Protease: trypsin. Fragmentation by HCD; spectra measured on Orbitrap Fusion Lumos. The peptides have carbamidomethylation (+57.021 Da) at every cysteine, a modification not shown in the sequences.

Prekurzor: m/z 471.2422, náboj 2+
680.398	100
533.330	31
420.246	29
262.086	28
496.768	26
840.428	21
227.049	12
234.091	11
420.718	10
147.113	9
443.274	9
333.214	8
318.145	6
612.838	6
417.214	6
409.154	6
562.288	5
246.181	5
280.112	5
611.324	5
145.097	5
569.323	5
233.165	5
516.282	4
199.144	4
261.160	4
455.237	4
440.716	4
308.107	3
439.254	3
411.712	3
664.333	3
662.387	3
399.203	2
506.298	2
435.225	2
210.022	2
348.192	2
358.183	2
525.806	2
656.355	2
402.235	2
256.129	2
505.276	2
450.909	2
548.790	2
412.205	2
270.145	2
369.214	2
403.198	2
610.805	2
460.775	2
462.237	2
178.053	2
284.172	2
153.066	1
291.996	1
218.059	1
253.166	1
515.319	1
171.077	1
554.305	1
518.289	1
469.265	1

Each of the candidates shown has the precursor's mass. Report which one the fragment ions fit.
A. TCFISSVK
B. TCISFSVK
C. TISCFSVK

A
Count of matched b and y ions: 10 for A, 7 for B and 5 for C.

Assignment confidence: 0.99
Marked peaks: 147.113 (y1); 233.165 (int FI-CO); 234.091 (a2); 246.181 (y2); 261.160 (int FI); 262.086 (b2); 280.112 (int CF-CO); 308.107 (int CF); 333.214 (y3); 348.192 (int FIS); 402.235 (y4-H2O); 409.154 (b3); 411.712 (y7-H2O^2); 412.205 (y7-NH3^2); 420.246 (y4); 420.718 (y7^2); 435.225 (int FISS); 462.237 (precursor-H2O^2); 515.319 (y5-H2O); 533.330 (y5); 662.387 (y6-H2O); 680.398 (y6); 840.428 (y7)